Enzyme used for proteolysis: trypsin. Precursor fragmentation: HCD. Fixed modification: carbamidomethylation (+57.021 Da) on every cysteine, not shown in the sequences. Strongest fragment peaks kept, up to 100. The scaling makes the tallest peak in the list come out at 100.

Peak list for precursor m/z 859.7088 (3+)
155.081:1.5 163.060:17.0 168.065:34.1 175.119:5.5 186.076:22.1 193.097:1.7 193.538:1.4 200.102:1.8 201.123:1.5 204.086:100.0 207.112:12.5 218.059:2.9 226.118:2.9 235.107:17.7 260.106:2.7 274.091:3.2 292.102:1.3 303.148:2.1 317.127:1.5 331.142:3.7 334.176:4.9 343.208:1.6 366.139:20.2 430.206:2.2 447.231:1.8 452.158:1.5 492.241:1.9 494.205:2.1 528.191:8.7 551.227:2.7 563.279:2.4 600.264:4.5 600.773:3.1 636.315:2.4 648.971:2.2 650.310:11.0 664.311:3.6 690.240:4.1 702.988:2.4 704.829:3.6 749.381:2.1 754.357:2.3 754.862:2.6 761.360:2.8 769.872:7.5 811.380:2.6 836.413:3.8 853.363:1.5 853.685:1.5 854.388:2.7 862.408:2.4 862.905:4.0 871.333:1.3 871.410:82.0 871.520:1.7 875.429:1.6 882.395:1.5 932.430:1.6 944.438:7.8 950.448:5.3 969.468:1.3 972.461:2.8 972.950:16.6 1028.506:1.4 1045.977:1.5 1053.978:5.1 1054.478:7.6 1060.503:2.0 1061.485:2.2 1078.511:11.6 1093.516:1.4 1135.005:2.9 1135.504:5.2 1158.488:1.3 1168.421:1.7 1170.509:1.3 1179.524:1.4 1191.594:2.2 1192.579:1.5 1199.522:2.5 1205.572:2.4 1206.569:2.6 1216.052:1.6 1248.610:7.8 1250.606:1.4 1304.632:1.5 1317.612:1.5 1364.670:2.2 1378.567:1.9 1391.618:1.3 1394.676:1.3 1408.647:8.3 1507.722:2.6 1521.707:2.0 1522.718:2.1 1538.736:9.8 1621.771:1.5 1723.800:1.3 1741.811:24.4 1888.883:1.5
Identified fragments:
  175.119 y1+
  447.231 y4+
  875.429 y8+
  1205.572 y11+
  1304.632 y12+
  235.107 b2+
  334.176 b3+
  494.205 b4+
  551.227 b5+
  664.311 b6+
  430.206 y4-NH3+
  1028.506 y10-NH3+
  207.112 a2+
  636.315 a6+
  168.065 HexNAc-2H2O
  186.076 HexNAc-H2O
  204.086 HexNAc
  366.139 HexHexNAc
  528.191 Hex2HexNAc
  648.971 Y2+++
  702.988 Y3+++
  769.872 Y0++
  871.410 Y1++
  944.438 Y1+Fuc++
  972.950 Y2++
  1045.977 Y2+Fuc++
  1053.978 Y3++
  1135.005 Y4++
  1538.736 Y0+
  1741.811 Y1+
  218.059 internal CG
  260.106 internal VC
  317.127 internal VCG
  331.142 internal CGI
  1054.478 Y3++ M+1
  1135.504 Y4++ M+1
  1206.569 y11+ M+1
Proposed peptide: AYVCGIQNSVSANR with an N-glycan of about 1038 Da, composition not settled - 90%
Measured neutral mass: 2576.105 Da